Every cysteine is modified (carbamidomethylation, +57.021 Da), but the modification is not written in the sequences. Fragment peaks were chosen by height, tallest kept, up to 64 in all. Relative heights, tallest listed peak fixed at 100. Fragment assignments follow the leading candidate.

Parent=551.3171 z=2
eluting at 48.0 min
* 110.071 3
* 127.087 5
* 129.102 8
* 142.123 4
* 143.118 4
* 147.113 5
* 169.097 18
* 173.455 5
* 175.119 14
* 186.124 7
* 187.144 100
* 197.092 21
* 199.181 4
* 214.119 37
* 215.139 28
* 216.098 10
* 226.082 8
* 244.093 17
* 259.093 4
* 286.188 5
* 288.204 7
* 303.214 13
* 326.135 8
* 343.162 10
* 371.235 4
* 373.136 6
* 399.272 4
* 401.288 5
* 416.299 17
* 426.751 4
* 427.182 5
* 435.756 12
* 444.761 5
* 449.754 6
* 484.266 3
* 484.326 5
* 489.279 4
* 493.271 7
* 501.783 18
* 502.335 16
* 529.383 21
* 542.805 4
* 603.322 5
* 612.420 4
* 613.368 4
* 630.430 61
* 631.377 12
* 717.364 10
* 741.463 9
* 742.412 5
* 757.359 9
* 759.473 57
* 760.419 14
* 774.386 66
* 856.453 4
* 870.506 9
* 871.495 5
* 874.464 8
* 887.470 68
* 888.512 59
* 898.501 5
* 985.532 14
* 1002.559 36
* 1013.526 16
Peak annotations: y1 +K (147.113), y2 +R (303.214), y3 +L (416.299), y4 +L (529.383), y5 +T (630.430), y6 +E (759.473), y7 +E (888.512), y7^2 (444.761), y8 +N (1002.559), y8^2 (501.783), b2 +VN (214.119), b3 +E (343.162), y1-H2O (129.102), y2-NH3 (286.188), y3-NH3 (399.272), y5-H2O (612.420), y6-H2O (741.463), y6-H2O^2 (371.235), y7-H2O (870.506), y7-NH3 (871.495), y7-H2O^2 (435.756), y8-NH3 (985.532), y8-NH3^2 (493.271), b2-NH3 (197.092), b3-NH3 (326.135), a2 (186.124), p-NH3^2 (542.805), int. TL-CO (187.144), int. TL (215.139), int. NE-CO (216.098), int. NE-H2O (226.082), int. NE (244.093), int. EE (259.093), int. NEE (373.136), int. TLLR (484.326)
Putative peptide: VNEETLLRK, probability 99%
Modifications: none
Formula: C47H84N14O16
Calculated mass: 1100.6190 Da
Cleavages seen: 8 of 8
Protein: Large ribosomal subunit protein uL10 (rplJ, Q8RHI4)
Protein positions: 33-41
Protein's organism: Fusobacterium nucleatum
Neutral mass: 1100.620 Da
Order not shown by the fragments: none

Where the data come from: The sample material stems from Fusobacterium nucleatum subsp. nucleatum ATCC 23726. The sample: strain: ATCC 23726; material: cells; genome: NZ_CP028109.1. Digestion of the proteins employed trypsin. The mass spectrometer used was Orbitrap Fusion, with HCD as the fragmentation method.